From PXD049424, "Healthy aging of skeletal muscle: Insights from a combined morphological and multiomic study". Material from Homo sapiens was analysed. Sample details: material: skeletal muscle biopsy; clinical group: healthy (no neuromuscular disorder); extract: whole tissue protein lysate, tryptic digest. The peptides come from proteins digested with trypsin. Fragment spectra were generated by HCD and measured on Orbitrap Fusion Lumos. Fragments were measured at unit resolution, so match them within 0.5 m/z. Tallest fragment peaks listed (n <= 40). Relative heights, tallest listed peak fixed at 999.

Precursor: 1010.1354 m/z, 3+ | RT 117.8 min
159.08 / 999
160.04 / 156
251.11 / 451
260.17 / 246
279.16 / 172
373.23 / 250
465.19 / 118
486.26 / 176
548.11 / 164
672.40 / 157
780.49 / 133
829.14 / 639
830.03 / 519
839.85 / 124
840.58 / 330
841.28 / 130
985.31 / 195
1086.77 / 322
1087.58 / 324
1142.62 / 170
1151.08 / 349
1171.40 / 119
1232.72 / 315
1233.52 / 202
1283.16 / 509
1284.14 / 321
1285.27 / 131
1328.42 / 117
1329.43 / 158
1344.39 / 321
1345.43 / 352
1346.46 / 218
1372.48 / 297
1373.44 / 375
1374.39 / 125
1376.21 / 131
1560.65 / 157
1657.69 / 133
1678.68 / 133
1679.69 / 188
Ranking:
1. DYWTYQGSFTTPPC[+57.0215]EEC[+57.0215]IVWLLLK and a sodium ion in place of a proton (+21.982 Da), position not fixed by the fragments | 40%
2. something else | 60%
Measured neutral mass: 3027.384 Da
Ion assignments: 159.08 is immonium W | 251.11 is a2 | 260.17 is y2 | 279.16 is b2 | 373.23 is y3 | 465.19 is b3 | 486.26 is y4 | 548.11 is b4-H2O | 672.40 is y5 | 839.85 is y13^2 | 1086.77 is y18^2 | 1328.42 is b21^2 | 1678.68 is y13